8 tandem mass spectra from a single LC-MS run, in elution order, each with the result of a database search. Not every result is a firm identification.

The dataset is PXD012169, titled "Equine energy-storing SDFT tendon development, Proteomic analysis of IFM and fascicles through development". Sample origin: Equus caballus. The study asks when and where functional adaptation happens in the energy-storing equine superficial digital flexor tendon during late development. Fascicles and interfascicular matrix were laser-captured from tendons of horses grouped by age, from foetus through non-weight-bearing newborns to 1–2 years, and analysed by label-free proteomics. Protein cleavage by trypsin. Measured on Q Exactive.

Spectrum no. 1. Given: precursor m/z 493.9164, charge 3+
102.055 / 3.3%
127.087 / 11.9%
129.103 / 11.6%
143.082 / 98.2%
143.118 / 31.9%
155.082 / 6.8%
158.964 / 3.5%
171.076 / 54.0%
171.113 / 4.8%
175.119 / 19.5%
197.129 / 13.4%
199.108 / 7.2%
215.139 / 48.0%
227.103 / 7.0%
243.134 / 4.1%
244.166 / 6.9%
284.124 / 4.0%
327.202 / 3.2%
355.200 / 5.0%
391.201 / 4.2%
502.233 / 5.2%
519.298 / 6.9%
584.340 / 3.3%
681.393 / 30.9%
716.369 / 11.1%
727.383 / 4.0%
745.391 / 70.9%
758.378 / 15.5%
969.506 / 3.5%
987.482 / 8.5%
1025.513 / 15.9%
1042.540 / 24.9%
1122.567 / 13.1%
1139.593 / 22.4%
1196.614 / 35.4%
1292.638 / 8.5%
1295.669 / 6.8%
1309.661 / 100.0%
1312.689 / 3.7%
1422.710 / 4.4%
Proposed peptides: {"GP[+15.9949]P[+15.9949]GPP[+15.9949]GRP[+15.9949]GNSGIR": 0.75}
Fragment matches: 127.09: int. GP-28 | 143.08: a2 | 143.12: int. GI-28 | 155.08: int. GP | 171.08: b2 | 171.11: int. GI | 175.12: y1 | 199.11: int. P[+15.9949]P[+15.9949]-28 | 227.10: int. P[+15.9949]P[+15.9949] | 284.12: b3 | 716.37: y7 | 1025.51: y10-17 | 1042.54: y10 | 1122.57: y11-17 | 1139.59: y11 | 1196.61: y12 | 1292.64: y13-17 | 1309.66: y13 | 1422.71: y14

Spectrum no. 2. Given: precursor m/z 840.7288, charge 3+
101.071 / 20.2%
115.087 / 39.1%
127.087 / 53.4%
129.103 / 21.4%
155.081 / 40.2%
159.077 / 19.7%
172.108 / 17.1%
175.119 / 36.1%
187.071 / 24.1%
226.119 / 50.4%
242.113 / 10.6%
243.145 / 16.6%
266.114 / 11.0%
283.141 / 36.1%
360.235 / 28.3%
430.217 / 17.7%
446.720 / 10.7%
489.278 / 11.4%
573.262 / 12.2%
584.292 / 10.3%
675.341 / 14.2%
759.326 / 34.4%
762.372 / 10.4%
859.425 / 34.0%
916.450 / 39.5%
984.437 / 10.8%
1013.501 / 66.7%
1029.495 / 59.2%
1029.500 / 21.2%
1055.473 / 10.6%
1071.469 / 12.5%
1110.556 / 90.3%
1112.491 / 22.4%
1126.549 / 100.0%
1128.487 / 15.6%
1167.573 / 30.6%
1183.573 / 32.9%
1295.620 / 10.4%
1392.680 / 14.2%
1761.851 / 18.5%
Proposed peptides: {"GESGNKGEP[+15.9949]GAAGPQGPPGPSGEEGKR": 0.60, "GESGNKGEPGAAGPQGPP[+15.9949]GPSGEEGKR": 0.10}
Fragment matches (top candidate): 101.07: Q immonium | 127.09: int. GP-28 | 155.08: int. GP | 159.08: a2 | 172.11: y3-17^2+ | 175.12: y1 | 187.07: b2 | 226.12: int. PQ | 242.11: int. P[+15.9949]GA | 243.15: int. NK | 283.14: int. GPQ | 360.24: y3 | 430.22: y8^2+ | 489.28: y4 | 573.26: b6 | 584.29: y12^2+ | 675.34: y6 | 759.33: b8 | 762.37: y7 | 859.43: y8 | 916.45: y9 | 1013.50: y10 | 1029.50: y22-18^2+ | 1071.47: b12 | 1110.56: y11 | 1128.49: b13 | 1167.57: y12 | 1392.68: y14 | 1761.85: y19

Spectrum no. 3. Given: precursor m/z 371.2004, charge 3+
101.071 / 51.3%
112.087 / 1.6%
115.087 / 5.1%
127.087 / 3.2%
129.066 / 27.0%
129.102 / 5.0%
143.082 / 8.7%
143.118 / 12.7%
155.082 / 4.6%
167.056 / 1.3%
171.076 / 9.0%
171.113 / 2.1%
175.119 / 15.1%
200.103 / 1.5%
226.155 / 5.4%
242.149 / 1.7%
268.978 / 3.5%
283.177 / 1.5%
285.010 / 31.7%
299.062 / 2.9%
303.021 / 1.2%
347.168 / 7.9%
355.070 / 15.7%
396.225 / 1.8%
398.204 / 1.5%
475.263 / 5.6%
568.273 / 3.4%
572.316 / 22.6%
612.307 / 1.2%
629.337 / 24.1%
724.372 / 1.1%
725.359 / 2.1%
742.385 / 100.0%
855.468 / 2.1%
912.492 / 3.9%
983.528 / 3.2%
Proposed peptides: {"GAAGLP[+15.9949]GPKGDR": 0.90}
PTMs: oxidation on P6 | Bonds covered: 9 of 11 | Organism: Equus caballus
Fragment matches: 101.07: a2 | 112.09: R-17 immonium | 115.09: int. AA-28 | 127.09: int. GP-28 | 129.07: b2 | 143.08: int. AA | 143.12: int. GL-28 | 155.08: int. GP | 171.08: int. P[+15.9949]G | 171.11: int. GL | 175.12: y1 | 200.10: b3 | 226.16: int. PK | 242.15: int. AGL | 283.18: int. GPK | 347.17: y3 | 396.23: int. P[+15.9949]GPK | 398.20: int. PKGD | 475.26: y4 | 568.27: int. P[+15.9949]GPKGD | 572.32: y5 | 612.31: y6-17 | 629.34: y6 | 724.37: y7-18 | 725.36: y7-17 | 742.39: y7 | 855.47: y8 | 912.49: y9 | 983.53: y10

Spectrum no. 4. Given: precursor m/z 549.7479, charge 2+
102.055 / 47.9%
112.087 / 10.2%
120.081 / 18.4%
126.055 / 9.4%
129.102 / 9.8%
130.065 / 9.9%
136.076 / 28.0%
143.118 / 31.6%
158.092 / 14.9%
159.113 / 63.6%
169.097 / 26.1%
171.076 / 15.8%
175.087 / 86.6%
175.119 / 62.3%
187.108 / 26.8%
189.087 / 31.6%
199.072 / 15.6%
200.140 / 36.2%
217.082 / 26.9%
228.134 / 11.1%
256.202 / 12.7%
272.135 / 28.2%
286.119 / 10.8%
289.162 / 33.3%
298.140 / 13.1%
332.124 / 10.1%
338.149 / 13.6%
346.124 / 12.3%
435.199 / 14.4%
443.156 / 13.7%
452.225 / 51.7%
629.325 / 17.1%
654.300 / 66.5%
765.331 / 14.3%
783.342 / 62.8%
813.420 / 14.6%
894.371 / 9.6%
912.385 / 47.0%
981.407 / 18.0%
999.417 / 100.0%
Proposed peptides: {"VSEEW[+15.9949]YNR": 0.90}
PTMs: oxidation on W5 | Bonds covered: 7 of 7 | Organism: Equus caballus
Fragment matches: 102.06: E immonium | 112.09: R-17 immonium | 136.08: Y immonium | 158.09: y1-17 | 159.11: a2 | 169.10: b2-18 | 175.12: y1 | 187.11: b2 | 189.09: int. SE-28 | 199.07: int. SE-18 | 217.08: int. SE | 272.14: y2-17 | 289.16: y2 | 298.14: b3-18 | 332.12: int. EW[+15.9949] | 346.12: int. SEE | 435.20: y3-17 | 452.23: y3 | 654.30: y4 | 765.33: y5-18 | 783.34: y5 | 894.37: y6-18 | 912.39: y6 | 981.41: y7-18 | 999.42: y7

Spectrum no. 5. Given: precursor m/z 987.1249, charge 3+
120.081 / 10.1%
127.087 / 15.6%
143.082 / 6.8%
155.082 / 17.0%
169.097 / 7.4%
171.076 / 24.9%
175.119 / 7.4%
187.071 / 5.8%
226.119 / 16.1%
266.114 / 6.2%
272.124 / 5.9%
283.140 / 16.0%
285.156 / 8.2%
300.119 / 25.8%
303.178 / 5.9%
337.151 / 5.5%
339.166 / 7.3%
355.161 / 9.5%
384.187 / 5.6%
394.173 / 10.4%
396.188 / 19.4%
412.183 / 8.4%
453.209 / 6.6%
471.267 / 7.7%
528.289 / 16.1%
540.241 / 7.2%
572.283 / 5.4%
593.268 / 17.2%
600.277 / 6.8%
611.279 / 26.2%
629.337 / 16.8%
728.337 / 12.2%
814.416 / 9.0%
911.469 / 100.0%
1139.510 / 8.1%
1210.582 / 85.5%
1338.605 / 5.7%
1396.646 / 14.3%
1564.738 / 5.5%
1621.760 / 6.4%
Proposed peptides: {"GPP[+15.9949]GASGAP[+15.9949]GPQGFQGPAGEP[+15.9949]GEPGQTGPAGAR": 0.35}
Fragment matches: 120.08: F immonium | 127.09: a2 | 143.08: int. P[+15.9949]G-28 | 155.08: b2 | 169.10: int. PA | 171.08: int. P[+15.9949]G | 175.12: y1 | 187.07: int. GE | 226.12: int. PQ | 283.14: int. GPQ | 300.12: int. GEP[+15.9949] | 303.18: y3 | 339.17: int. PP[+15.9949]GA | 355.16: int. PAGE | 384.19: int. PGQT | 396.19: b5 | 412.18: int. EPGQ | 453.21: int. P[+15.9949]GPQG | 471.27: y5 | 528.29: y6 | 540.24: b7 | 593.27: b8-18 | 600.28: int. P[+15.9949]GPQGF | 611.28: b8 | 629.34: y7 | 814.42: y9 | 911.47: y10 | 1210.58: y13 | 1338.61: b15 | 1396.65: y15 | 1564.74: y17 | 1621.76: y18

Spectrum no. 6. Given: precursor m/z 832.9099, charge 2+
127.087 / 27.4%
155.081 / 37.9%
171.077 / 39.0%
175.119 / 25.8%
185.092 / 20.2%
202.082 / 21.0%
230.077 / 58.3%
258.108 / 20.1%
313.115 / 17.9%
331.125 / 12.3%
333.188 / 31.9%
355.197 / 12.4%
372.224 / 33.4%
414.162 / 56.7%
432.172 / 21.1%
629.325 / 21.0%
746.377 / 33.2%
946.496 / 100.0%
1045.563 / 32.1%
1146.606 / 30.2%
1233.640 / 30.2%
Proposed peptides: {"[+57.0215]-GDTTSTVLSGLNEGTR": 0.75}
Fragment matches: 175.12: y1 | 202.08: a2 | 230.08: b2 | 313.12: b3-18 | 331.13: b3 | 333.19: y3 | 414.16: b4-18 | 432.17: b4 | 746.38: y7 | 946.50: y9 | 1045.56: y10 | 1146.61: y11 | 1233.64: y12

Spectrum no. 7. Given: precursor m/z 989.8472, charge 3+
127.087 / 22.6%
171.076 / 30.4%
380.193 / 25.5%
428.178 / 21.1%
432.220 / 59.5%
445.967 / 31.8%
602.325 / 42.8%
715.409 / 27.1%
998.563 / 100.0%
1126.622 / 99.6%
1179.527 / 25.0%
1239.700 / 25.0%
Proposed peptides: {"GPSGEP[+15.9949]GTAGPPGTPGPQGLLGAP[+15.9949]GILGLP[+15.9949]GSR": 0.20, "GPSGEPGTAGPP[+15.9949]GTPGPQGLLGAP[+15.9949]GILGLP[+15.9949]GSR": 0.20}
Fragment matches (top candidate): 127.09: a2 | 171.08: int. P[+15.9949]G | 380.19: int. PGPQ | 428.18: b5 | 432.22: y4 | 602.33: y6 | 715.41: y7 | 998.56: y10 | 1126.62: y12 | 1179.53: b14 | 1239.70: y13

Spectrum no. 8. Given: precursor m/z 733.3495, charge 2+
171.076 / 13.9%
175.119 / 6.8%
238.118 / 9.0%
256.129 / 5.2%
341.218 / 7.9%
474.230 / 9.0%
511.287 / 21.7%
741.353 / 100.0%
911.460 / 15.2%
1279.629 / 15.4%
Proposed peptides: {"GEP[+15.9949]GPTGLP[+15.9949]GPP[+15.9949]GER": 0.35}
Fragment matches: 171.08: int. P[+15.9949]G | 175.12: y1 | 238.12: int. GPT-18 | 256.13: int. GPT | 474.23: y4 | 741.35: y7 | 911.46: y9 | 1279.63: y13